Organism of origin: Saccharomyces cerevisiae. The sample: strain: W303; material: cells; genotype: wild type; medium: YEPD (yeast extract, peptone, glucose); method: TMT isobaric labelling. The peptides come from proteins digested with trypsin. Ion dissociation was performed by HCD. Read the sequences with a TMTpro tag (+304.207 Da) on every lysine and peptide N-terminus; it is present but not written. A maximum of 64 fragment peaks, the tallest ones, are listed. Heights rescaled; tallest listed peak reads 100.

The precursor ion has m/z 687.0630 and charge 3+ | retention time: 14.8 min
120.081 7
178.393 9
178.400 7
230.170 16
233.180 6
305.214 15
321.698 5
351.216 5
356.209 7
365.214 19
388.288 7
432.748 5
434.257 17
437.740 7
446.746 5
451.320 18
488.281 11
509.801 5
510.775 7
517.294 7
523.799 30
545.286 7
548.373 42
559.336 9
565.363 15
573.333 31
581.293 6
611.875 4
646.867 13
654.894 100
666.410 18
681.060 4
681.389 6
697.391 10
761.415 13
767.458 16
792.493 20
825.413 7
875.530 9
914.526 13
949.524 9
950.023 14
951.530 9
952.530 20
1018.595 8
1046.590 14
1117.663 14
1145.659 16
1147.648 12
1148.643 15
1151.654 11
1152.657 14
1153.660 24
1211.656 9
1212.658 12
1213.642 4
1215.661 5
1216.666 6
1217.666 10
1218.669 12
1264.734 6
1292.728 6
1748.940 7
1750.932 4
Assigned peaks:
mz,ion
451.320,y1
565.363,y2
666.410,y3
767.458,y4
914.526,y5
488.281,b7 2+
1046.590,b8
523.799,b8 2+
1145.659,b9
573.333,b9 2+
1292.728,b10
646.867,b10 2+
697.391,b11 2+
1018.595,a8
1117.663,a9
1264.734,a10
681.060,parent-H2O 3+
681.389,parent-NH3 3+
120.081,imm(F)
305.214,whole tag
Best candidate: SRPSTAAAVFTTNK
Chance of being right: 0.99
Intensity explained: 33%; Protein: Arginine biosynthesis bifunctional protein ArgJ, mitochondrial (ARG7, Q04728); Protein positions: 58-71